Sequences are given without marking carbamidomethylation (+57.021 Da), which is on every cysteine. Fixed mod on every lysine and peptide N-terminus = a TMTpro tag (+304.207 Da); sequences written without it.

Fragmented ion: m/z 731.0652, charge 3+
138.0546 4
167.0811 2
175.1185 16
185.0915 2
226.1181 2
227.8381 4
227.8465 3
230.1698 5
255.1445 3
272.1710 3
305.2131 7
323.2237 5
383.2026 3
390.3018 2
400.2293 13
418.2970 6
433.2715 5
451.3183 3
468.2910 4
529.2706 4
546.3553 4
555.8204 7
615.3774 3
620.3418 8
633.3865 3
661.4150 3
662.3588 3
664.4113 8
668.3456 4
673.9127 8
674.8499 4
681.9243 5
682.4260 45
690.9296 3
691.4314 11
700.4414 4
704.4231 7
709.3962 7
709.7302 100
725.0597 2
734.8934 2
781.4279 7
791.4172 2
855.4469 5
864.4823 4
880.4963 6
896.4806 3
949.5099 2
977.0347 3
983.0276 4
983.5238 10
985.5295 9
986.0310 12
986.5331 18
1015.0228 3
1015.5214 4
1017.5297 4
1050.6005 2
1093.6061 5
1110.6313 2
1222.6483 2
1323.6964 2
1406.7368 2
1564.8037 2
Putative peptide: LQSAM[Oxidation]TEGGVVLREPQR
Certainty: 0.99
Runners-up: none
Modified residues: oxidation on M5
Theoretical neutral mass: 2190.1751 Da
Matched intensity: 49%
Measured neutral mass: 2190.174 Da
Stretches of unproven order: M5-T6, G8-R13, P15-Q16
Ions assigned:
138.0546 4 ?
167.0811 2 ?
175.1185 16 y1
185.0915 2 ?
226.1181 2 ?
227.8381 4 ?
227.8465 3 ?
230.1698 5 ?
255.1445 3 ?
272.1710 3 ?
305.2131 7 whole tag
323.2237 5 ?
383.2026 3 y3-17
390.3018 2 a1
400.2293 13 y3
418.2970 6 b1
433.2715 5 ?
451.3183 3 ?
468.2910 4 ?
529.2706 4 y4
546.3553 4 b2
555.8204 7 y10^2
615.3774 3 b3-18
620.3418 8 y11^2
633.3865 3 b3
661.4150 3 ?
662.3588 3 y12-17^2
664.4113 8 ?
668.3456 4 y5-17
673.9127 8 ?
674.8499 4 ?
681.9243 5 ?
682.4260 45 ?
690.9296 3 ?
691.4314 11 ?
700.4414 4 ?
704.4231 7 b4
709.3962 7 ?
709.7302 100 prec-64^3
725.0597 2 prec-18^3
734.8934 2 ?
781.4279 7 y6-17
791.4172 2 ?
855.4469 5 ?
864.4823 4 ?
880.4963 6 y7-17
896.4806 3 b14^2
949.5099 2 ?
977.0347 3 ?
983.0276 4 ?
983.5238 10 ?
985.5295 9 ?
986.0310 12 ?
986.5331 18 ?
1015.0228 3 ?
1015.5214 4 ?
1017.5297 4 ?
1050.6005 2 ?
1093.6061 5 y10-17
1110.6313 2 y10
1222.6483 2 y11-17
1323.6964 2 y12-17
1406.7368 2 ?
1564.8037 2 ?

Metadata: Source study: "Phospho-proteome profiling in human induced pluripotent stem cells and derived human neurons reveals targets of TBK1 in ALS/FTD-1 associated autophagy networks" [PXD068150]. The sample comes from Homo sapiens. Conditions of this sample: method: TMTpro 18-plex, Orbitrap HCD MS2. The proteins underwent trypsin digestion. Peptide fragmentation: HCD.